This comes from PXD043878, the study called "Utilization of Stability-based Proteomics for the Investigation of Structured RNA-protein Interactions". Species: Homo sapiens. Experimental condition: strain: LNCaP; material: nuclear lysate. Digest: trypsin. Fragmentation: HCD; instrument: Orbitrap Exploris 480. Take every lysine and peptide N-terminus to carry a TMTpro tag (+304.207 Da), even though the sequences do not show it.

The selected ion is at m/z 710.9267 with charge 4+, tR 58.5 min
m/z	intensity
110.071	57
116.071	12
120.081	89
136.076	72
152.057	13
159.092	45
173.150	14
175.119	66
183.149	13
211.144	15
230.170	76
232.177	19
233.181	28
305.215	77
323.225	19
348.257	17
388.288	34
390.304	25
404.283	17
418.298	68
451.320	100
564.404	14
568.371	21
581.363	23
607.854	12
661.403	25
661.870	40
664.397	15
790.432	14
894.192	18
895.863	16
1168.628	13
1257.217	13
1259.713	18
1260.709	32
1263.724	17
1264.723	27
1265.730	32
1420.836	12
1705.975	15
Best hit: LIKGDGEVLEEIVTKER - fairly confident, 90%
Modifications: only the fixed ones | Chemical formula: C108[13C]21H221N25[15N]6O38 | Intensity explained: 25% | Backbone bonds with an ion: 5 of 16 | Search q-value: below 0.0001 | Protein: ADP-ribosylation factor-like protein 6-interacting protein 4 (ARL6IP4, Q66PJ3) | Residues: 197-213 | Taxon: Homo sapiens | Neutral mass: 2839.678 Da
Labelled peaks: 175.119: y1; 305.215: whole tag; 390.304: a1; 418.298: b1; 568.371: b5(2+); 661.403: b7(2+); 1420.836: y9; 1705.975: y12